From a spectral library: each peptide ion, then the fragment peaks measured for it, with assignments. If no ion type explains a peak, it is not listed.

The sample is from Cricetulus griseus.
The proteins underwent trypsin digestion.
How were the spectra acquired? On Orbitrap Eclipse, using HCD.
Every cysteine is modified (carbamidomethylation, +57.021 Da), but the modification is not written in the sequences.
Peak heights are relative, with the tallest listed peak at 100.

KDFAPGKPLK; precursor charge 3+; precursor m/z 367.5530
639.416|24 y6;542.364|12 y5;493.312|5 internal PGKPL;486.776|7 y9^2+;462.230|11 b4;445.208|7 b4-17;391.198|9 b3;374.173|6 b3-17;361.879|15 parent-17^3+;357.248|31 y3;
339.240|6 y3-18;320.212|17 y6^2+;283.177|12 internal PGK;260.197|8 y2;244.130|10 b2;227.103|6 b2-17;147.112|28 y1;130.086|20 y1-17;129.102|100 y1-18;120.080|15 immonium F
Probability: 99%

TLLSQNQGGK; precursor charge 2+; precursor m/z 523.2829
831.430|52 y8;718.345|48 y7;631.319|7 y6;503.256|9 y5;261.157|5 y3;215.138|47 b2;187.143|100 a2;147.112|17 y1;130.086|9 y1-17;129.102|53 y1-18
Probability: 99%

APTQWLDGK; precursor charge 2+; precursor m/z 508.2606
847.434|71 y7;746.386|28 y6;729.362|19 y6-17;618.320|48 y5;472.745|100 y8^2+;432.246|23 y4;319.161|27 y3;204.133|81 y2;169.097|27 b2;147.112|55 y1;
141.102|63 a2;130.086|27 y1-17;129.102|75 y1-18
Probability: 99%